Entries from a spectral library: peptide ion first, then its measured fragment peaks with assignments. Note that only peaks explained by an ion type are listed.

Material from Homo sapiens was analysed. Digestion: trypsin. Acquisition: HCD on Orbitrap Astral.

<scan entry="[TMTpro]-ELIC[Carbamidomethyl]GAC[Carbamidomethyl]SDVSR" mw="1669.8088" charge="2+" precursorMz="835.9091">
<peak_mz>112.087 175.118 245.124 262.153 289.096 361.217 406.260 434.255 476.245 519.343 547.341 660.421 851.378 948.511 1011.406 1124.480 1237.558 1310.598</peak_mz>
<rel_int>10 60 19 12 15 100 23 94 13 16 41 24 40 35 28 17 66 18</rel_int>
<assignment>"immonium R-NH3" "y1" "y2-NH3" "y2" "int C[Carbamidomethyl]GA" "y3" "a1" "b1" "y4" "a2" "b2" "b3" "y8" "b6" "y9" "y10" "y11" "b9"</assignment>
</scan>
Certainty: high

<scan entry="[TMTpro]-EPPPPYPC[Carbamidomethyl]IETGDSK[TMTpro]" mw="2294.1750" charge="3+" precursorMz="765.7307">
<peak_mz>136.075 305.214 358.176 371.174 406.263 434.258 451.318 455.227 500.217 531.311 538.352 552.279 646.828 647.323 653.376 710.400 811.446 940.485 985.533</peak_mz>
<rel_int>42 20 33 24 17 83 51 28 16 100 68 91 11 12 21 17 32 29 12</rel_int>
<assignment>"immonium Y" "intact tag" "int PPY" "int PC[Carbamidomethyl]I" "a1" "b1" "y1" "int PPPY" "int PC[Carbamidomethyl]IE" "b2" "y2" "int PPPPY" "y9-H2O 2+" "y9-NH3 2+" "y3" "y4" "y5" "y6" "b6"</assignment>
</scan>
Certainty: high

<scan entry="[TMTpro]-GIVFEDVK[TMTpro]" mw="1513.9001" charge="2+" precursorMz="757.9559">
<peak_mz>120.080 305.213 362.235 447.324 451.322 475.320 489.268 546.396 550.389 574.387 665.415 721.460 794.461 850.501 941.523 965.526 1040.606 1064.602</peak_mz>
<rel_int>33 46 81 30 52 87 5 20 100 58 38 24 24 43 43 83 14 18</rel_int>
<assignment>"immonium F" "intact tag" "b1" "a2" "y1" "b2" "int IVFE" "a3" "y2" "b3" "y3" "b4" "y4" "b5" "y5" "b6" "y6" "b7"</assignment>
</scan>
Certainty: high

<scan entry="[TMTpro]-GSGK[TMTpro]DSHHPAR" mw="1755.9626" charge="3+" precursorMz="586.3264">
<peak_mz>158.092 175.119 326.183 410.193 480.263 527.310 617.344 687.338 698.366 704.359 707.891 791.930</peak_mz>
<rel_int>50 56 62 57 100 26 42 28 77 55 65 67</rel_int>
<assignment>"y1-NH3" "y1" "y3-NH3" "y7 2+" "y4" "b5 2+" "y8-H2O 2+" "y6-NH3" "y10 2+" "y6" "b8 2+" "b10 2+"</assignment>
</scan>
Certainty: fairly high